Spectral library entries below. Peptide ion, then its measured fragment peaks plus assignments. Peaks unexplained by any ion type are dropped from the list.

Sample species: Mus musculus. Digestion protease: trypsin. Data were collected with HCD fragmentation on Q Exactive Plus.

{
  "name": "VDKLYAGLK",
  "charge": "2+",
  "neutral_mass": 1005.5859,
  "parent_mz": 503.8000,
  "peaks": {"72.081": [83, "immonium V"], "84.081": [50, "immonium K-17"], "86.097": [40, "immonium L/I"], "129.102": [100, "y1-18"], "130.086": [27, "y1-17"], "136.075": [5, "immonium Y"], "147.112": [40, "y1"], "187.107": [17, "a2"], "215.102": [12, "b2"], "244.128": [16, "int DK"], "260.197": [3, "y2"], "277.156": [6, "int LY"], "292.128": [8, "int YAG"], "317.217": [11, "y3"], "325.186": [5, "b3-18"], "388.255": [20, "y4"], "396.752": [10, "y7^2"], "405.211": [5, "int LYAG"], "438.270": [6, "b4-18"], "454.266": [9, "y8^2"], "456.281": [10, "b4"], "551.317": [48, "y5"], "664.400": [57, "y6"], "747.408": [6, "b7"], "792.494": [24, "y7"], "907.523": [24, "y8"]}
}
Reliability: 0.99